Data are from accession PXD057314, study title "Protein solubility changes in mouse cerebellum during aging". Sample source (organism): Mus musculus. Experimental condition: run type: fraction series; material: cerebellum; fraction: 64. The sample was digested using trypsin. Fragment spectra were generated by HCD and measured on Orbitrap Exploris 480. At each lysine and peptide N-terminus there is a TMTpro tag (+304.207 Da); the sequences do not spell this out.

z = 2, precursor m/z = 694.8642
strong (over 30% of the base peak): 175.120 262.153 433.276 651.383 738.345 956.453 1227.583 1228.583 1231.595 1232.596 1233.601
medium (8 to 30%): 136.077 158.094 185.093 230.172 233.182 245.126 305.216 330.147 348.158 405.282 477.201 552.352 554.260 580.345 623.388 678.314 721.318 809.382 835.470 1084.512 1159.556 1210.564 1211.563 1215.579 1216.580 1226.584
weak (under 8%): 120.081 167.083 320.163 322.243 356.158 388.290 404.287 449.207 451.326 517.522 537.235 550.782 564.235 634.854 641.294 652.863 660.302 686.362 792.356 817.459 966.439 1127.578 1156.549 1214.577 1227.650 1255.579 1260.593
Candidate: QFAPSYESR, near certain, 99%
Theoretical neutral mass: 1387.7057 Da
Precursor mass error: +5.9 ppm
Backbone bonds with an ion: 7 of 8
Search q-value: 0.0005
Peak identities: 120.081 = imm. F | 136.077 = imm. Y | 158.094 = y1-17 | 175.120 = y1 | 245.126 = y2-17 | 262.153 = y2 | 305.216 = cleaved tag | 330.147 = internal PSY-18 | 348.158 = internal PSY | 405.282 = a1 | 433.276 = b1 | 477.201 = internal PSYE | 537.235 = y4-17 | 552.352 = a2 | 554.260 = y4 | 564.235 = internal PSYES | 580.345 = b2 | 623.388 = a3 | 641.294 = y5 | 651.383 = b3 | 721.318 = y6-17 | 738.345 = y6 | 792.356 = y7-17 | 809.382 = y7 | 817.459 = b5-18 | 835.470 = b5 | 956.453 = y8 | 1127.578 = b7